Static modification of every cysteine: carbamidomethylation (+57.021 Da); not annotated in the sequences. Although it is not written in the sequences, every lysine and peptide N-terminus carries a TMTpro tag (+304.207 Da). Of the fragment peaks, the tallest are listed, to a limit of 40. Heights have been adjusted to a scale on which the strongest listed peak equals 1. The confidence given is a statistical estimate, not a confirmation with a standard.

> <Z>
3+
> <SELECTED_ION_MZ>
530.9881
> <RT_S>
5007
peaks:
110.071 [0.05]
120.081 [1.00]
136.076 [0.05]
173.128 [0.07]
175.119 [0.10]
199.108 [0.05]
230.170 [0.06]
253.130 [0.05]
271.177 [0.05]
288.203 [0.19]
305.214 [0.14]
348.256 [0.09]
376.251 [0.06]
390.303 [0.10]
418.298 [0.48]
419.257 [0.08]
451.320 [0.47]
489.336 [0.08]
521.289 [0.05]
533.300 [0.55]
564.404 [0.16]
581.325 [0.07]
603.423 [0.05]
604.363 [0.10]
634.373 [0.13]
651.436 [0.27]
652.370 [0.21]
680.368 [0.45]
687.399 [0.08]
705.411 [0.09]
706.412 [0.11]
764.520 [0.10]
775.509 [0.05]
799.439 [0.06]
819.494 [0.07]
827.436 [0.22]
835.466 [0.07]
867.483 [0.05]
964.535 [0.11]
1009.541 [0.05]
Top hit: NNFFLSLK (confidence 99%)
Molecular formula: C63[13C]14H121N13[15N]4O18; Mass error: -0.1 ppm; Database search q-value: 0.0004; Protein match: ST8 alpha-N-acetyl-neuraminide alpha-2,8-sialyltransferase 3 (St8sia3, G3V8D0); Observed mass: 1589.942 Da; Order not shown by the fragments: none
Annotation: imm. F at 120.081, b2 at 533.300, y1 at 451.320, b3 at 680.368, y3 at 651.436, b4 at 827.436, a3 at 652.370, y2 at 564.404, intact tag at 305.214, y4 at 764.520, b1 at 419.257, a4 at 799.439, b6-H2O at 1009.541

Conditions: This sample is of Rattus norvegicus origin. Sample conditions: material: hippocampus; time: aged (70 weeks old at start); tmt mix: ethanol gavage and water gavage rats; fraction: 24. Digestion protease: trypsin. Source instrument: Q Exactive HF.